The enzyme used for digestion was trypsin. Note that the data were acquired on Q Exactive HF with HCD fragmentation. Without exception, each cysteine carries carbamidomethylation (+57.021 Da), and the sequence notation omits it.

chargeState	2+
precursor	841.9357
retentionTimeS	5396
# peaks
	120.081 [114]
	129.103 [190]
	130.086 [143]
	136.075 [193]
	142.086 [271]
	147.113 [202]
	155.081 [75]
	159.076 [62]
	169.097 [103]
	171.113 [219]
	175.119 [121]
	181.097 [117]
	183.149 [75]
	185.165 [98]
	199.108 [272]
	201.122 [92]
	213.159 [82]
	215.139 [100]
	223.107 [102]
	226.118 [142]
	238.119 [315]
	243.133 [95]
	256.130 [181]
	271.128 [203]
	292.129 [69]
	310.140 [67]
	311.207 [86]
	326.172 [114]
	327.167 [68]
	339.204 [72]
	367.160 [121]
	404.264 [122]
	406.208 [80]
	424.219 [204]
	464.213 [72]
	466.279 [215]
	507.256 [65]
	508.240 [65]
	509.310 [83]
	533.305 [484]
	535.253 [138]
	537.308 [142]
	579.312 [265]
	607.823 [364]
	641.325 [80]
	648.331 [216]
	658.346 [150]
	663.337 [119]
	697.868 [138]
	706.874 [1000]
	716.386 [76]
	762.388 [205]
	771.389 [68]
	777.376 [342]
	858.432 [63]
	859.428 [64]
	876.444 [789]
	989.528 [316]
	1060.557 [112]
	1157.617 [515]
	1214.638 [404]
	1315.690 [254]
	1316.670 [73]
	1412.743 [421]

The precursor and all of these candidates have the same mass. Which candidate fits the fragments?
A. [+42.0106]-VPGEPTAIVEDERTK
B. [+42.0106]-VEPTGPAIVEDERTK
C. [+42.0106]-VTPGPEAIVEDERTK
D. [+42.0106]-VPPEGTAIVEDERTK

Option: B; peptide: [+42.0106]-VEPTGPAIVEDERTK. Matched b and y fragment ions: 10 for A, 19 for B, 11 for C and 10 for D.

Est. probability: 99%
Annotation:
129.103: y1-H2O
130.086: y1-NH3
142.086: b1
147.113: y1
155.081: internal GP
159.076: internal TG
169.097: internal PA
171.113: internal PT-CO
181.097: internal PT-H2O
185.165: internal IV-CO
199.108: internal PT
213.159: internal IV
226.118: internal GPA
238.119: internal PTG-H2O
243.133: a2
256.130: internal PTG
271.128: b2
327.167: internal TGPA
339.204: internal GPAI
404.264: y3
424.219: internal PTGPA
508.240: b5-H2O
533.305: y4
537.308: internal PTGPAI
579.312: y10 2+
607.823: y11 2+
648.331: y5
658.346: y12 2+
697.868: y13-H2O 2+
706.874: y13 2+
762.388: y14-H2O 2+
771.389: y14 2+
777.376: y6
858.432: y7-H2O
876.444: y7
989.528: y8
1060.557: y9
1157.617: y10
1214.638: y11
1315.690: y12
1412.743: y13